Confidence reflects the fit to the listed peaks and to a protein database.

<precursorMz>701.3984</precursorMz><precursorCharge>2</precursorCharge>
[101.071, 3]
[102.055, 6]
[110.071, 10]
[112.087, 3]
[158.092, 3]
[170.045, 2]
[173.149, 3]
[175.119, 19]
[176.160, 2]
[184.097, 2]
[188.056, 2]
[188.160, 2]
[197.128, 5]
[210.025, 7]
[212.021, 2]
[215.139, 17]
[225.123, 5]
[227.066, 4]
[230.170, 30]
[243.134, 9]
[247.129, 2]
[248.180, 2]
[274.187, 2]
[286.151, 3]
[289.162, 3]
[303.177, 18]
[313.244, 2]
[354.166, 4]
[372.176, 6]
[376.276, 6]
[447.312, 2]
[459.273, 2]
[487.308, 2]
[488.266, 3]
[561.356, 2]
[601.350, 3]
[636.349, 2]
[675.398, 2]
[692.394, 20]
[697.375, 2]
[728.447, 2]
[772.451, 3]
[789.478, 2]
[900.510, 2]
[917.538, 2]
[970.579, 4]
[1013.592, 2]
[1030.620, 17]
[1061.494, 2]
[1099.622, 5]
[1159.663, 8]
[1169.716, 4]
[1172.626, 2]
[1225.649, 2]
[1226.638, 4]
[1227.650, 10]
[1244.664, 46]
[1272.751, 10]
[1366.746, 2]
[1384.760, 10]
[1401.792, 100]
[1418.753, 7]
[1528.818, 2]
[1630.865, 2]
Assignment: ELELQK[TMT6plex]EQR
Probability correct: 99%
Elemental formula: C57[13C]4H105N16[15N]O20
Monoisotopic mass: 1400.7826 Da
Precursor mass error: -0.3 ppm
Matched intensity: 65%
Bond coverage: 8 of 8
Protein match: Spectrin alpha chain, non-erythrocytic 1 (SPTAN1, Q13813)
Position in protein: 2190-2198
Neutral mass: 1400.782 Da
Peak labels: 101.071 immonium Q, 102.055 a1, 112.087 immonium R-NH3, 158.092 y1-NH3, 175.119 y1, 215.139 a2, 225.123 b2-H2O, 230.170 tag ion, 243.134 b2, 286.151 y2-NH3, 303.177 y2, 354.166 b3-H2O, 372.176 b3, 459.273 y5²⁺, 692.394 parent-H2O²⁺, 728.447 internal ELQK[TMT6plex], 772.451 y4-NH3, 789.478 y4, 900.510 y5-NH3, 917.538 y5, 970.579 b6, 1013.592 y6-NH3, 1030.620 y6, 1099.622 b7, 1159.663 y7, 1272.751 y8, 1401.792 parent

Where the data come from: The analysed material came from Homo sapiens. Experimental condition: material: esophageal biopsy; multiplexed: Barrett's esophagus, paired adjacent normal and non-Barrett's control biopsies. Protease: trypsin. Run on Q Exactive HF-X. The software merged each recognised isotope cluster into one peak at charge 1.